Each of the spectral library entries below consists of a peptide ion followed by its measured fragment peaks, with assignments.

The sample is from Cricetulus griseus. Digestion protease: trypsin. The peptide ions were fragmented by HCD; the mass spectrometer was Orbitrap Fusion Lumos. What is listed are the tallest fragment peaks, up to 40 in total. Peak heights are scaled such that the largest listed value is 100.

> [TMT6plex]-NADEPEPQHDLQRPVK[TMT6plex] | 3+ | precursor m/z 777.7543
175.1190 (12%)
178.2568 (39%)
178.2634 (98%)
230.1701 (81%) (whole tag)
248.1807 (45%)
272.0699 (23%)
294.9528 (11%)
316.2191 (12%) (a1+)
343.1073 (24%)
344.2136 (25%) (b1+)
360.1333 (11%)
376.2760 (32%) (y1+)
415.2497 (14%) (b2+)
485.3242 (59%) (y6++)
530.2773 (76%) (b3+)
572.3968 (62%) (y3+)
611.3665 (14%) (y8++)
631.3245 (16%) (a4+)
659.3202 (57%) (b4+)
723.9227 (100%) (y10++)
772.0773 (22%) (precursor-NH3+++)
836.9704 (37%) (y12++)
857.4221 (16%) (a6+)
881.4688 (19%)
885.4152 (57%) (b6+)
892.4861 (25%) (y13-H2O++)
901.9949 (19%)
903.4418 (12%)
909.9814 (11%)
952.6120 (12%) (y6-NH3+)
969.6415 (29%) (y6+)
1079.0588 (14%)
1084.6725 (14%) (y7+)
1087.0657 (20%)
1110.5258 (13%) (b8+)
1150.6158 (15%)
1362.6166 (18%) (b10+)
1462.8501 (11%)
1672.9363 (11%) (y12+)
1991.5548 (15%)
Chance of being right: 0.99